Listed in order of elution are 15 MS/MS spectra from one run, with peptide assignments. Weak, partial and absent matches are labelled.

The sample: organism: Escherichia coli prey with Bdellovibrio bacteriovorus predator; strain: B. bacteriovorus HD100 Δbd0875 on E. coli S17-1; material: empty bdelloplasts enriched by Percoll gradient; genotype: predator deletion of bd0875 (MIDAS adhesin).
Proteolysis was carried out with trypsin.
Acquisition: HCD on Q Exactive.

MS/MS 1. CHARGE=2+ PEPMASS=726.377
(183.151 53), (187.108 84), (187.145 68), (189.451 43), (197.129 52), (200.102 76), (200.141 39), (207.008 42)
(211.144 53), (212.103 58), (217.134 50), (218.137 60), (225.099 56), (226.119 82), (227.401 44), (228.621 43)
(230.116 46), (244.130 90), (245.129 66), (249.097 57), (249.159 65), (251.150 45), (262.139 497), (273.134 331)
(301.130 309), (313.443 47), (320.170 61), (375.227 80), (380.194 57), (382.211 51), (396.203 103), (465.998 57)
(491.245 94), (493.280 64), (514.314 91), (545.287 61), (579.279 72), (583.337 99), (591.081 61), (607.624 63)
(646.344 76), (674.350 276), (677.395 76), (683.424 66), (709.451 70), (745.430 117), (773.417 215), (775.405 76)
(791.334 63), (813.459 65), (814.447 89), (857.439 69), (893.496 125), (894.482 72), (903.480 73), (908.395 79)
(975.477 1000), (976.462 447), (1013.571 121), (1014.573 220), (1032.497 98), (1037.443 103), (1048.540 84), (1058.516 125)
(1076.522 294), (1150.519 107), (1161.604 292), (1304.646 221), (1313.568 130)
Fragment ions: 244.130: y2-H2O, 262.139: y2, 375.227: y3, 380.194: y7-H2O(2+), 514.314: b4, 674.350: b5, 773.417: b6, 975.477: b8, 1032.497: y9-H2O, 1058.516: b9-H2O, 1076.522: b9, 1304.646: b11
Ranked matches:
- RIMLC(cam)VSDTIDK at M+1 - firm, 99%
Mods: carbamidomethylation on C5

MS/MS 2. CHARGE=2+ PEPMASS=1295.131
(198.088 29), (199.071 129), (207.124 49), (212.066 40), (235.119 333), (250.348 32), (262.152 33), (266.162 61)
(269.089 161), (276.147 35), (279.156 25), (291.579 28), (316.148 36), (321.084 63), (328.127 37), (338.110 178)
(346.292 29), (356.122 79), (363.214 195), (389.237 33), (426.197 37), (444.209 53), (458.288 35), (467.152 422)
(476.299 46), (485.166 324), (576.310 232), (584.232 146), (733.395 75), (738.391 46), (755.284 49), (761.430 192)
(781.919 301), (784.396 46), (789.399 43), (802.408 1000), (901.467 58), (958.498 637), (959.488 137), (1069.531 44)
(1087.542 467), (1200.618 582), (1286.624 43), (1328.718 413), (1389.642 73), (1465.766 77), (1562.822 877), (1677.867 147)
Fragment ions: 207.124: internal PH-CO, 212.066: b2, 235.119: internal PH, 262.152: y2, 266.162: internal HK, 269.089: b3, 316.148: internal SEV, 328.127: a4, 338.110: b4-H2O, 356.122: b4, 363.214: internal PHK, 444.209: internal SEVQ, 467.152: b5-H2O, 476.299: internal PHKI, 485.166: b5, 576.310: y5, 584.232: b6, 733.395: y13(2+), 781.919: y14(2+), 784.396: y7-H2O, 802.408: y7, 901.467: y8, 958.498: y9, 1069.531: y10-H2O, 1087.542: y10, 1200.618: y11, 1286.624: p-NH3(2+), 1328.718: y12, 1389.642: b13, 1465.766: y13, 1562.822: y14, 1677.867: y15
Ranked matches:
- N(-nh3)NGSEVQSLDPHKIEGVPESNISR - speculative, 35%
- NN(-nh3)GSEVQSLDPHKIEGVPESNISR - speculative, 35%
Same sequence; the site is what is uncertain.

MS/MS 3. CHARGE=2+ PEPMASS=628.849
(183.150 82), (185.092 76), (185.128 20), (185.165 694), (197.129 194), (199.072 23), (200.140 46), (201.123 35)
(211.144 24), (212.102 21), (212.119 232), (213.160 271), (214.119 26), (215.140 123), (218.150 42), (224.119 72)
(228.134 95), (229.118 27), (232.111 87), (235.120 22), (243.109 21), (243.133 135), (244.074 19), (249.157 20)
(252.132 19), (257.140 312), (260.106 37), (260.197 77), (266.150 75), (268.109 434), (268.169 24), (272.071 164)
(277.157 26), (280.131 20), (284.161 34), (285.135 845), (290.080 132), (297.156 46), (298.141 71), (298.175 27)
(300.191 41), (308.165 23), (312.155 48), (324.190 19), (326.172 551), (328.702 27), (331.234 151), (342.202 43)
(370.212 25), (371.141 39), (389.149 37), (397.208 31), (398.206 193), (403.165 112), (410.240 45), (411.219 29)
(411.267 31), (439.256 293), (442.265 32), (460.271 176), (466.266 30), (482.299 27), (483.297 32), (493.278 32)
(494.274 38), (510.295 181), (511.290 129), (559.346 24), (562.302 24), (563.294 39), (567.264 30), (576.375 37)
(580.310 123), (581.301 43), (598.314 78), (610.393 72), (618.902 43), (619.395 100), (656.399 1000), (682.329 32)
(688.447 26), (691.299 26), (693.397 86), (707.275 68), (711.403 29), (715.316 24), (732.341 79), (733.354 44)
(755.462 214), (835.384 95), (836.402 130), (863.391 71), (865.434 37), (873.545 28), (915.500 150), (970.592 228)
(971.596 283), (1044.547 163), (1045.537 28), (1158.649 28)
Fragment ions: 185.165: a2, 200.140: y2-H2O, 201.123: y2-NH3, 213.160: b2, 218.150: y2, 324.190: b3-H2O, 326.172: internal PVE, 328.702: y6(2+), 331.234: y3, 342.202: b3, 371.141: internal EC(cam)V-H2O, 389.149: internal EC(cam)V, 403.165: internal LEC(cam), 439.256: internal PVEL, 442.265: y4-H2O, 510.295: internal PVELA, 559.346: y5, 656.399: y6, 755.462: y7, 915.500: y8, 1044.547: y9
Ranked matches:
- VLEC(cam)VPVELAK - firm, 99%
Mods: carbamidomethylation on C4

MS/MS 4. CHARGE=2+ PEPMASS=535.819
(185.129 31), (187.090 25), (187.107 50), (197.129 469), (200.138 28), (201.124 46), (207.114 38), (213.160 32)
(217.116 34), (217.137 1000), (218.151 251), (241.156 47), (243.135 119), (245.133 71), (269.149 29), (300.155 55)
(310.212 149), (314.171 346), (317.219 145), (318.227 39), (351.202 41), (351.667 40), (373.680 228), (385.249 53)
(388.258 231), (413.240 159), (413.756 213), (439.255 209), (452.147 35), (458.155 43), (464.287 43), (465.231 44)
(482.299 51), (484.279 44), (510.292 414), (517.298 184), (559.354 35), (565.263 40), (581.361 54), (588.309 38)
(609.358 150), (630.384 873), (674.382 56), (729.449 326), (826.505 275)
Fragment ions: 197.129: internal PV, 200.138: y2-H2O, 201.124: y2-NH3, 213.160: internal VL, 217.137: a2, 218.151: y2, 243.135: internal LE, 245.133: b2, 300.155: internal EAV, 310.212: internal LPV, 314.171: internal LEA, 317.219: y3, 388.258: y4, 413.240: internal VLEA, 413.756: y8(2+), 439.255: internal PVLE, 510.292: internal PVLEA, 517.298: y5, 609.358: internal PVLEAV, 630.384: y6, 729.449: y7, 826.505: y8
Ranked matches:
- MLPVLEAVAK - firm, 99%
Mods: none

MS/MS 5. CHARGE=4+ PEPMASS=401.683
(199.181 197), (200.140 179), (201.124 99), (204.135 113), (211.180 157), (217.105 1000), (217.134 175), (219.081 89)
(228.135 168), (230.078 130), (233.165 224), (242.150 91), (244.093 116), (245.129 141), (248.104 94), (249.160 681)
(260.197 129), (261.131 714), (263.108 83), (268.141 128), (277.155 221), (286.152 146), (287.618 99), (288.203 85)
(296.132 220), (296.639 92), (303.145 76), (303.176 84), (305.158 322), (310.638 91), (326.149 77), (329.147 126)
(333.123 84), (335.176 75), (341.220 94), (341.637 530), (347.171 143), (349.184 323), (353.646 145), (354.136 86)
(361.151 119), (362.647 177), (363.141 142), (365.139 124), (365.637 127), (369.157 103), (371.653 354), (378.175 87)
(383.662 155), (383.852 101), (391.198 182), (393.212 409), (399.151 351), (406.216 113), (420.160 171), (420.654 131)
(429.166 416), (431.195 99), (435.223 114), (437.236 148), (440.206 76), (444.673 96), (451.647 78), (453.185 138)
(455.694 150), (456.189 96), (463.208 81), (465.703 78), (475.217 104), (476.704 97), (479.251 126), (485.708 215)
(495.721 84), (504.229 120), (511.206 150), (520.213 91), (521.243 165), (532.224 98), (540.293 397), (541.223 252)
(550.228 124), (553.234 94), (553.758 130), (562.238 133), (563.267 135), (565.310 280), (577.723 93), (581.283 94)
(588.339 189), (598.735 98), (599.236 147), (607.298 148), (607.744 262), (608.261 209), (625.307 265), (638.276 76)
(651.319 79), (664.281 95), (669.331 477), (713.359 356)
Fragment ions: 249.160: a2, 277.155: b2, 286.152: y2-NH3, 303.176: y2, 420.160: y6-H2O(2+), 420.654: y6-NH3(2+), 429.166: y6(2+), 463.208: y3, 476.704: y7-H2O(2+), 485.708: y7(2+), 541.223: y8-H2O(2+), 550.228: y8(2+), 598.735: y9-H2O(2+), 607.744: y9(2+), 664.281: y10(2+)
Ranked matches:
- YIIDELDQIC(cam)QR with a calcium ion in place of two protons (+37.947 Da) (unlocalised) - good, 90%

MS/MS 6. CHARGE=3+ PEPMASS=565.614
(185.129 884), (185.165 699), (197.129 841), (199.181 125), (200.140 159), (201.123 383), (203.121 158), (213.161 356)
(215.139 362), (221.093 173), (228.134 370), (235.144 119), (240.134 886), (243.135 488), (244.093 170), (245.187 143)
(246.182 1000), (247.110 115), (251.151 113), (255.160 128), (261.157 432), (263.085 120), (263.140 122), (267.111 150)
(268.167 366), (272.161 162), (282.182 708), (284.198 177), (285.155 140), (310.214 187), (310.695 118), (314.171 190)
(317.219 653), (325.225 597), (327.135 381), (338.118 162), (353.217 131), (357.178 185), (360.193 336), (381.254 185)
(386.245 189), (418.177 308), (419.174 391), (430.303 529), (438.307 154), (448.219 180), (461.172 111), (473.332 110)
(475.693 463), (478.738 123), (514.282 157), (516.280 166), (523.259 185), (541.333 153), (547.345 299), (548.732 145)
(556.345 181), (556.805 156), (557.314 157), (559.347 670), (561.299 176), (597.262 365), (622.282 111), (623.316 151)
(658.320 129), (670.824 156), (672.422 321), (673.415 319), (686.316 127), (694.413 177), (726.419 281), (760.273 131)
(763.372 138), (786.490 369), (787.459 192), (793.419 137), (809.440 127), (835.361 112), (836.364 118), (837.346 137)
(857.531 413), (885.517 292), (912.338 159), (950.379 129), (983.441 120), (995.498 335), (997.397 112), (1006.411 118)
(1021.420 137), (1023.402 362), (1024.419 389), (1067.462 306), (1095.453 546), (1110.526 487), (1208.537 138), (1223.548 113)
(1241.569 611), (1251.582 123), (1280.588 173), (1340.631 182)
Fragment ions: 240.134: b3, 246.182: y2, 317.219: y3, 325.225: a4, 353.217: b4, 430.303: y4, 541.333: y5-H2O, 559.347: y5, 622.282: y11(2+), 672.422: y6, 787.459: y7, 837.346: b8, 1023.402: b10
Ranked matches:
- APAIVMDDADLELAVK with an aluminium ion in place of three protons (+23.958 Da); the site is not settled - good, 90%

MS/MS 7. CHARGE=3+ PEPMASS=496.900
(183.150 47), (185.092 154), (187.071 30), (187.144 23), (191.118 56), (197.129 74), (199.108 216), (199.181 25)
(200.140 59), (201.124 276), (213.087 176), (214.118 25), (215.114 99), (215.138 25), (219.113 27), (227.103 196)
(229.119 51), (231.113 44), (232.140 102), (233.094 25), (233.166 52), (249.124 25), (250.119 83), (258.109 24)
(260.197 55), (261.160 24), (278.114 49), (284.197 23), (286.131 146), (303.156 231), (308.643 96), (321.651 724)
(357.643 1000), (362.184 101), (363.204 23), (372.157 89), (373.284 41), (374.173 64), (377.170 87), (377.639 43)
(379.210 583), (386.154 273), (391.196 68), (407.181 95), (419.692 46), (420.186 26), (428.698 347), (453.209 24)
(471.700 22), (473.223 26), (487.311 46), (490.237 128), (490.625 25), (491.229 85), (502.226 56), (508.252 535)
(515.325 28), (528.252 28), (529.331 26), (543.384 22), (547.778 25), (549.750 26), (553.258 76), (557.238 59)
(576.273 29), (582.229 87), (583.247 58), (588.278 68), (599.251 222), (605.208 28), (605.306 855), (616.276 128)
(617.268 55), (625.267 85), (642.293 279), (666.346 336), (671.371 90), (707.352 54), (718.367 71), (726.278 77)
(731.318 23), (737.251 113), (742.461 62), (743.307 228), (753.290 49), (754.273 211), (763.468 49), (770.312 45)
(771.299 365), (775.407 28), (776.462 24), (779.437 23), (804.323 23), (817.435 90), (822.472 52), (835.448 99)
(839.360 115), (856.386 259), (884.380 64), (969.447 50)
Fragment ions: 215.114: y2-NH3, 232.140: y2, 250.119: a2, 278.114: b2, 284.197: internal LGI, 303.156: y5(2+), 362.184: y3-NH3, 363.204: a3, 374.173: b3-NH3, 379.210: y3, 391.196: b3, 490.237: y4-H2O, 491.229: p-NH3(3+), 508.252: y4, 549.750: y10(2+), 588.278: y5-NH3, 605.306: y5, 743.307: a7, 753.290: b7-H2O, 754.273: b7-NH3, 771.299: b7, 775.407: y7, 856.386: a8, 884.380: b8
Ranked matches:
- NYLGIDGIPEFGR, carrying a calcium ion in place of two protons (+37.947 Da) at an undetermined site - good, 90%

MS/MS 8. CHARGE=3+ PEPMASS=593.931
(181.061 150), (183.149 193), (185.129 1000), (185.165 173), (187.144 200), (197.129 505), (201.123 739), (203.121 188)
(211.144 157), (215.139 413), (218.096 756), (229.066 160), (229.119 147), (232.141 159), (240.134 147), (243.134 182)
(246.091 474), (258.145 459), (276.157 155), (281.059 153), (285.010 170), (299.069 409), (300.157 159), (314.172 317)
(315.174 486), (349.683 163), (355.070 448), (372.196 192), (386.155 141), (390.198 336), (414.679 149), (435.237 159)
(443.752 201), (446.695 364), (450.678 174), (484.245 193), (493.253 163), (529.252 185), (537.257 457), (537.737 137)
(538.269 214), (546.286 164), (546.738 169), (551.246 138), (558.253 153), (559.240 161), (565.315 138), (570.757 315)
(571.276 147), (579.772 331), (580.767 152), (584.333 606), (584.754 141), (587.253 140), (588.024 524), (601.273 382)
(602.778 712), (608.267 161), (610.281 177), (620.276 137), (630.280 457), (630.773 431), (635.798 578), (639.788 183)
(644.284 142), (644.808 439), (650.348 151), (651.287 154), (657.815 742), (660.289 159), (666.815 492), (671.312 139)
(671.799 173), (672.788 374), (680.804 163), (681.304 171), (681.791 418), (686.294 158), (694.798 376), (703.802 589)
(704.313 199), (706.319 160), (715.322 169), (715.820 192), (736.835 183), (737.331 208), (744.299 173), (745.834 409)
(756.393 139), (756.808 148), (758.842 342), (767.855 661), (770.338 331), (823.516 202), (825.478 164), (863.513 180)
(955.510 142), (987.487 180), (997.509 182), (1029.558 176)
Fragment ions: 218.096: a2, 229.066: b2-NH3, 246.091: b2, 258.145: y2-H2O, 276.157: y2, 390.198: y3, 537.257: y4, 558.253: y9-NH3(2+), 601.273: y10-H2O(2+), 610.281: y10(2+), 650.348: y5, 657.815: y11-H2O(2+), 666.815: y11(2+), 715.322: y12-H2O(2+), 715.820: y12-NH3(2+), 758.842: y13-H2O(2+), 767.855: y13(2+)
Ranked matches:
- NMSDLSLETTLFNEK, carrying a calcium ion in place of two protons (+37.947 Da) at an undetermined site - good, 90%

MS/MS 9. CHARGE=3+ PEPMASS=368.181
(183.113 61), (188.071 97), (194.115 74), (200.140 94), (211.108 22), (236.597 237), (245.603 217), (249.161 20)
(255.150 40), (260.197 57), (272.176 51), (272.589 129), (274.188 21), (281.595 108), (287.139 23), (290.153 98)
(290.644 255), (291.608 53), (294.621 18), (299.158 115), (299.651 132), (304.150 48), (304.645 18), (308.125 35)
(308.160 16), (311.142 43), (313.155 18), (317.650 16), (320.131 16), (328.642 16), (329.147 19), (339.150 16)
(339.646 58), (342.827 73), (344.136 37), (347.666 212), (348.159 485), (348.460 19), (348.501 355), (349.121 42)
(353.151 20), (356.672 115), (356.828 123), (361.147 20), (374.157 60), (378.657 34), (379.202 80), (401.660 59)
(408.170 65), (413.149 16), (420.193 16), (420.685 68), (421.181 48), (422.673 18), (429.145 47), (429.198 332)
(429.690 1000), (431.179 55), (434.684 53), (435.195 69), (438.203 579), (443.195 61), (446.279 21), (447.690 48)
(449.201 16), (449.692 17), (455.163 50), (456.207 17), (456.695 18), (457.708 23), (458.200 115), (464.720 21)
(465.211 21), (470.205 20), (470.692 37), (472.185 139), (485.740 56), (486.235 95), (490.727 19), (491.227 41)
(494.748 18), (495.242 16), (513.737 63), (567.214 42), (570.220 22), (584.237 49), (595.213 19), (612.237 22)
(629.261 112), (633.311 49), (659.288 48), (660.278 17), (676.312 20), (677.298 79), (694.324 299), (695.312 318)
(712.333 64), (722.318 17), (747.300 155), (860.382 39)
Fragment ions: 200.140: a2, 211.108: b2-NH3, 260.197: y2, 347.666: y5-H2O(2+), 348.159: y5-NH3(2+), 356.672: y5(2+), 429.198: y6-H2O(2+), 429.690: y6-NH3(2+), 438.203: y6(2+), 446.279: y3, 485.740: y7-H2O(2+), 486.235: y7-NH3(2+), 494.748: y7(2+), 694.324: y5-H2O, 695.312: y5-NH3, 712.333: y5
Ranked matches:
- NLYDIWLK + a calcium ion in place of two protons (+37.947 Da) (site open) - good, 90%

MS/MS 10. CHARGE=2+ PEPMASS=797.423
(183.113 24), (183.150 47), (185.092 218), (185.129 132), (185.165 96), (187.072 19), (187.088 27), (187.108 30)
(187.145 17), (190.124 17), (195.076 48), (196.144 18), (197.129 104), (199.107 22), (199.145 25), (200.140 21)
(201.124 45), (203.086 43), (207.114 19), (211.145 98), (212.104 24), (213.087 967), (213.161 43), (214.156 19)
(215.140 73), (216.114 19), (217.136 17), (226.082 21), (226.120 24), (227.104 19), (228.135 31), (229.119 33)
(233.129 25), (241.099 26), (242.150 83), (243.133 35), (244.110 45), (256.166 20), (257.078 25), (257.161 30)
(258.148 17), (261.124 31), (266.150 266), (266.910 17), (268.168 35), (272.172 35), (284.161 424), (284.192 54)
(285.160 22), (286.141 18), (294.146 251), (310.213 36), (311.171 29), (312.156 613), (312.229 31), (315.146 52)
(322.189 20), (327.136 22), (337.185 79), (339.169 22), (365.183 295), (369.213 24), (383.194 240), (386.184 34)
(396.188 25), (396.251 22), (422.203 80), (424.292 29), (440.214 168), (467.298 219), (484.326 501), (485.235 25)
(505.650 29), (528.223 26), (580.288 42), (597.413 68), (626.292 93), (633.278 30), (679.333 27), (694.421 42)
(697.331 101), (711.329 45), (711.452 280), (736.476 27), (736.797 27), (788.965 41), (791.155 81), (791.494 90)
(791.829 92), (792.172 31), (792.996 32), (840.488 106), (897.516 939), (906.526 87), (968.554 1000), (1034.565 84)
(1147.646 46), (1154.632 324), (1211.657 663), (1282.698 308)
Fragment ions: 183.150: internal LP-CO, 185.092: a2, 185.165: internal LV-CO, 187.072: internal GE, 195.076: b2-H2O, 200.140: internal NL-CO, 211.145: internal LP, 213.087: b2, 213.161: internal LV, 216.114: internal GW-CO, 228.135: internal NL, 244.110: internal GW, 257.161: y2-NH3, 284.161: a3, 294.146: b3-H2O, 310.213: internal PLV, 312.156: b3, 315.146: internal AGW, 365.183: b4-H2O, 383.194: b4, 386.184: internal AGWA, 422.203: b5-H2O, 440.214: b5, 467.298: y4-NH3, 484.326: y4, 597.413: y5, 626.292: b6, 694.421: y6-NH3, 697.331: b7, 711.452: y6, 840.488: y7, 897.516: y8, 968.554: y9, 1154.632: y10, 1211.657: y11, 1282.698: y12
Ranked matches:
- (+26)-EGVAGWAGENLPLVR - good, 85%
Mods: an acetaldehyde adduct on the N-terminus

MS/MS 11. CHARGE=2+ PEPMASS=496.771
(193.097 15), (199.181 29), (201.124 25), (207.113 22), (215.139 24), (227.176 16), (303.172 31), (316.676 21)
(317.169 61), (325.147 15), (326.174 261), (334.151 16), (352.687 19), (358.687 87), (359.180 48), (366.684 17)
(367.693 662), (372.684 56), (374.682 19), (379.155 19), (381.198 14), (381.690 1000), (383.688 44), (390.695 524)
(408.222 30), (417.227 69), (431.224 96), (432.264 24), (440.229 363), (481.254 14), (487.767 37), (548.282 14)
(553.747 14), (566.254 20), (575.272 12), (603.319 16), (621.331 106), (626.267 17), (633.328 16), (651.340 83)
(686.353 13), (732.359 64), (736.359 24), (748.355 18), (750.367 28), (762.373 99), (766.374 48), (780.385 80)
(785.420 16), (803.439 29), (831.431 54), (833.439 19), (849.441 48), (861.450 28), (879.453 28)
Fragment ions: 199.181: a2, 227.176: b2, 487.767: p-H2O(2+), 566.254: y5, 748.355: y7-H2O, 762.373: b7, 766.374: y7, 861.450: b8, 879.453: y8
Ranked matches:
- IISLAPEVL with a calcium ion in place of two protons (+37.947 Da); the site is not settled - tentative, 40%

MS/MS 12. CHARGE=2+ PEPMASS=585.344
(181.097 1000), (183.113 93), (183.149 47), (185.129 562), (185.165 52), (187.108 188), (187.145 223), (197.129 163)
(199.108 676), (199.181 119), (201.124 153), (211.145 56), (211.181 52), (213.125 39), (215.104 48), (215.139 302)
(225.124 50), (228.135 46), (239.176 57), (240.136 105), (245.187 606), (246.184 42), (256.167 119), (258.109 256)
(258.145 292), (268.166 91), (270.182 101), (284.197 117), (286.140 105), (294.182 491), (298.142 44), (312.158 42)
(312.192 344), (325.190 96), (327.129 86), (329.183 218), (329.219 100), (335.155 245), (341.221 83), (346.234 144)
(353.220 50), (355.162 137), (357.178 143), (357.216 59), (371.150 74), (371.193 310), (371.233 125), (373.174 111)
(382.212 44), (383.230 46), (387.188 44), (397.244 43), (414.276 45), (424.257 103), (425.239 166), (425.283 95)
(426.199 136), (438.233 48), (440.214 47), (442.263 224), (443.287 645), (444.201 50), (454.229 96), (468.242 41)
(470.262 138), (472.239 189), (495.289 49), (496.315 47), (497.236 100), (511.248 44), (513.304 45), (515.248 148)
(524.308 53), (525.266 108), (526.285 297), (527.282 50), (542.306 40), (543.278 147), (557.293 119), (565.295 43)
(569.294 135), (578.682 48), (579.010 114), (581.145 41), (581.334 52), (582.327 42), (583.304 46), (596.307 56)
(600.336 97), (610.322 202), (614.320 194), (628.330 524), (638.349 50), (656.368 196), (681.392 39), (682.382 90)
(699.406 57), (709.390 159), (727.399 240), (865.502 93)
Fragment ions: 185.129: b2, 240.136: internal VTG-H2O, 245.187: y2, 256.167: b3, 258.109: internal AAD, 258.145: internal VTG, 286.140: internal ADV, 294.182: internal PTL-H2O, 312.192: internal PTL, 346.234: y3, 357.178: internal AADV, 357.216: internal VTGV, 371.193: b4, 373.174: internal DVTG, 387.188: internal ADVT, 442.263: a5, 443.287: y4, 470.262: b5, 600.336: a7, 610.322: b7-H2O, 628.330: b7, 699.406: a8, 709.390: b8-H2O, 727.399: b8
Ranked matches:
- LAADVTGVPTLL - firm, 99%
Mods: none

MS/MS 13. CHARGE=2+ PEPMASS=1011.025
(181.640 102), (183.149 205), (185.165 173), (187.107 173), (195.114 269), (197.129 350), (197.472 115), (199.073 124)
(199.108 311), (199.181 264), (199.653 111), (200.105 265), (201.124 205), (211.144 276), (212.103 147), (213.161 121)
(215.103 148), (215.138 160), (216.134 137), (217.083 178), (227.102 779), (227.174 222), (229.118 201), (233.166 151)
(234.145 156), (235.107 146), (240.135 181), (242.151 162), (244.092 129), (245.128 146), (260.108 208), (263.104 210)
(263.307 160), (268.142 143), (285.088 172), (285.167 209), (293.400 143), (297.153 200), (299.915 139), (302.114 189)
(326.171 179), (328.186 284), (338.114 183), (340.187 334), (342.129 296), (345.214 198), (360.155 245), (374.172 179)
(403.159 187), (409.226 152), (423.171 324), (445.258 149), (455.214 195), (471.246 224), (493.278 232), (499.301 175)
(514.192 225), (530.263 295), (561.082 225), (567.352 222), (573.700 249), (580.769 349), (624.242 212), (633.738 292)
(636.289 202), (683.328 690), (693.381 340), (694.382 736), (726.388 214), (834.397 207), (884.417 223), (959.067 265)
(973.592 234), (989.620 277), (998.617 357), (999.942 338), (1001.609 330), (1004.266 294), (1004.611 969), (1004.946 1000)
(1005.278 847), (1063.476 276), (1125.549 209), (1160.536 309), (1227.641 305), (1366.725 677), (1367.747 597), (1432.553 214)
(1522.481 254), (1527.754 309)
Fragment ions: 268.142: b2-NH3, 285.167: b2, 471.246: b3, 493.278: y4, 683.328: b5, 884.417: y7, 1125.549: y9, 1527.754: b12
Ranked matches:
- QRWPDVLLQFEDFAQK at M+1 - speculative, 25%

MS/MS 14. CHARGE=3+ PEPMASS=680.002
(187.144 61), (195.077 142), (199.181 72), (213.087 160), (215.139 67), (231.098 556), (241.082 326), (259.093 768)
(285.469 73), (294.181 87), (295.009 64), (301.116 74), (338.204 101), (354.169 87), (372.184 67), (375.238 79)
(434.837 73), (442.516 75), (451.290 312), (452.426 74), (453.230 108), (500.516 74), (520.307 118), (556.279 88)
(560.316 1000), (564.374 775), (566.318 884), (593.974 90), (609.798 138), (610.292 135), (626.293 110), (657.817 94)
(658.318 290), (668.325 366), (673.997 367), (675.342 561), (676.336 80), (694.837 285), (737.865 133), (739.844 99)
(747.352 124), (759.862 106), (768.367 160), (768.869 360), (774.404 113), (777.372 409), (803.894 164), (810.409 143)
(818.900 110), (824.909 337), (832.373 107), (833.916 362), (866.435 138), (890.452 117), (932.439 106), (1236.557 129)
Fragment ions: no assignments
Ranked matches: not identified

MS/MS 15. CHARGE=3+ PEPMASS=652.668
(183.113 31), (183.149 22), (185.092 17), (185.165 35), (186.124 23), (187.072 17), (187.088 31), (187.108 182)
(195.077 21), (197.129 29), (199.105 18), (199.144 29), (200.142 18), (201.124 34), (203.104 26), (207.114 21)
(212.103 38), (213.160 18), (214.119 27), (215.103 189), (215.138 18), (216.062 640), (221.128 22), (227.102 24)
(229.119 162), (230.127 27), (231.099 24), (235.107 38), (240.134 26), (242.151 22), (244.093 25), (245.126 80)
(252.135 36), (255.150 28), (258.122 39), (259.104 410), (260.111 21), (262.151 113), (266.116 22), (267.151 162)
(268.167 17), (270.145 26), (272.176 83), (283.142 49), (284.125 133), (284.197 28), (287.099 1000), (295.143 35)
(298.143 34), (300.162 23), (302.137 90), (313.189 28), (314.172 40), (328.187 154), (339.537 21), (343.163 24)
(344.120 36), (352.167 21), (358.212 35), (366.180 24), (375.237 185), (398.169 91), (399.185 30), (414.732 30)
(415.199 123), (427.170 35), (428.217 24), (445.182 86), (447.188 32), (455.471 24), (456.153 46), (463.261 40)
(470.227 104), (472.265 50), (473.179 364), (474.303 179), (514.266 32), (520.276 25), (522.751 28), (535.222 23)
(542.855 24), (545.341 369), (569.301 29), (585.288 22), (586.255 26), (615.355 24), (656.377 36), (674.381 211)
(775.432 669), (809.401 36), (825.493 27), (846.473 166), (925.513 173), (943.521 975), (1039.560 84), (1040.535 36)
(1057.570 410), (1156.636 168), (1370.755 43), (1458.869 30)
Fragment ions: 183.113: internal IS-H2O, 185.165: internal VI-CO, 186.124: internal VN-CO, 187.072: internal DA, 187.108: internal DV-CO, 199.144: internal VV, 201.124: internal IS, 203.104: internal TE-CO, 212.103: internal NP, 213.160: internal VI, 214.119: internal VN, 215.103: internal DV, 216.062: b2, 229.119: internal ID, 230.127: internal AW-CO, 231.099: internal TE, 245.126: y2-NH3, 252.135: internal PAT-H2O, 258.122: internal AW, 259.104: a3, 262.151: y2, 270.145: internal PAT, 283.142: internal NPA, 284.125: internal ATE-H2O, 284.197: internal AVI, 287.099: b3, 302.137: internal ATE, 313.189: internal VVN, 314.172: internal DVV, 328.187: internal IDV, 358.212: y3-NH3, 375.237: y3, 399.185: internal PATE, 414.732: y8-H2O(2+), 415.199: internal WID, 428.217: internal DVVN, 445.182: a4, 463.261: y9-H2O(2+), 470.227: internal PATEA, 472.265: y9(2+), 473.179: b4, 474.303: y4, 514.266: internal WIDV, 520.276: y10-H2O(2+), 545.341: y5, 656.377: y6-H2O, 674.381: y6, 775.432: y7, 846.473: y8, 925.513: y9-H2O, 943.521: y9, 1039.560: y10-H2O, 1040.535: y10-NH3, 1057.570: y10, 1156.636: y11
Ranked matches:
- (carb)-GDAWIDVVNPATEAVISR - good, 90%
Mods: carbamylation on the N-terminus